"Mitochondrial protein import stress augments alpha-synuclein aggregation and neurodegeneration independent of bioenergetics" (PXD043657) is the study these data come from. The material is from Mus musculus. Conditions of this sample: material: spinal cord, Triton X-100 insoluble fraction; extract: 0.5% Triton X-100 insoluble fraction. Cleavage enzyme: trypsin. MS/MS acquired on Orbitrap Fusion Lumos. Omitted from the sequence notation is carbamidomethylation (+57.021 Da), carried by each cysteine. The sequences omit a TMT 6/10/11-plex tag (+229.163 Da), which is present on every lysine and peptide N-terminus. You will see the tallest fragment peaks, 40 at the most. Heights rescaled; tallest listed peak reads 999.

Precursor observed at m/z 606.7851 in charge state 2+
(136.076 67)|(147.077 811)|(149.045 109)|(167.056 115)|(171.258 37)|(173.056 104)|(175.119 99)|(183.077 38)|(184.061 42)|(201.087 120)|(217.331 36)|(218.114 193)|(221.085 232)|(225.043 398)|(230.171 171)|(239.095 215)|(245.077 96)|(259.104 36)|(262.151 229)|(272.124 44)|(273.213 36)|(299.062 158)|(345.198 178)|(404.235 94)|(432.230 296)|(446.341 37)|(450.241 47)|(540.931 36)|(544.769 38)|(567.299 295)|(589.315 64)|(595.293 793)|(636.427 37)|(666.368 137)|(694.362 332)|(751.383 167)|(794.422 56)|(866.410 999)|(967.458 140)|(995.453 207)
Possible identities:
* DSYVGDEAQ: high
Mods: only the fixed ones; Explained intensity: 71%; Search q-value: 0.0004; Neutral mass: 1211.556 Da; Termini: one end was not made by the enzyme; Order taken from the database: none
Ions assigned: 147.08 -> y(1) | 218.11 -> y(2) | 345.20 -> b(1) | 432.23 -> b(2) | 595.29 -> b(3) | 694.36 -> b(4) | 751.38 -> b(5) | 866.41 -> b(6) | 995.45 -> b(7) | 201.09 -> y(2)-NH3 | 404.24 -> a(2) | 567.30 -> a(3) | 666.37 -> a(4) | 967.46 -> a(7) | 173.06 -> internal-GD | 245.08 -> internal-DE | 272.12 -> internal-VGD | 136.08 -> imm Y | 230.17 -> whole tag